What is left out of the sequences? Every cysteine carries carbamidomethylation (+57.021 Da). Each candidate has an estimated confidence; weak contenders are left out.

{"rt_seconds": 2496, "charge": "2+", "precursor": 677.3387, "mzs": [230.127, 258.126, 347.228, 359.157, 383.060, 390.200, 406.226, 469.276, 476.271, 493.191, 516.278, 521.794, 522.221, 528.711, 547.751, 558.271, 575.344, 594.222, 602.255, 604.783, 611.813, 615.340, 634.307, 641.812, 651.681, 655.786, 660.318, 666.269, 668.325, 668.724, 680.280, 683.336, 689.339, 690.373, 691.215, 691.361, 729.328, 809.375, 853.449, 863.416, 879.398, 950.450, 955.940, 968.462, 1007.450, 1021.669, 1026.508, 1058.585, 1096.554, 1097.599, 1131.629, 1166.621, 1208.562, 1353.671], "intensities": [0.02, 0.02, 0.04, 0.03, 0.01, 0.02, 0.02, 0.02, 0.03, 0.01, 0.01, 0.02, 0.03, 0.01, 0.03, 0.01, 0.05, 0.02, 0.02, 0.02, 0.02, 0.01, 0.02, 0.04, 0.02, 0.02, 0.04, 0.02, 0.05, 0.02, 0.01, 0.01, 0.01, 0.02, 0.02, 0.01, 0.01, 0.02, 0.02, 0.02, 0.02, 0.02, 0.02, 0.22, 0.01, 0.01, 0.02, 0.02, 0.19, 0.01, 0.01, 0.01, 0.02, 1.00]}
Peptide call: AWKDYDVELSK, almost certain
Modified residues: none | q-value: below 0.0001 | From protein: Nucleotide-diphospho-sugar transferase (SAMN05444388_105259, A0A1M5P715) | Protein positions: 165-175 | Neutral mass: 1352.663 Da
Fragment matches: a2 = 230.127, b2 = 258.126, y3 = 347.228, y4 = 476.271, int DYDV = 493.191, int KDYD = 522.221, y5 = 575.344, y10²⁺ = 641.812, precursor-H2O²⁺ = 668.325, y6 = 690.373, y8-H2O = 950.450, y8 = 968.462, b8 = 1007.450, y9 = 1096.554, precursor = 1353.671

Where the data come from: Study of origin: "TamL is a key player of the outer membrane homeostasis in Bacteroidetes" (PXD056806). Sample species: Flavobacterium johnsoniae. Experimental condition: medium: CYE medium. For digestion, trypsin was used. Instrument of acquisition: timsTOF Pro.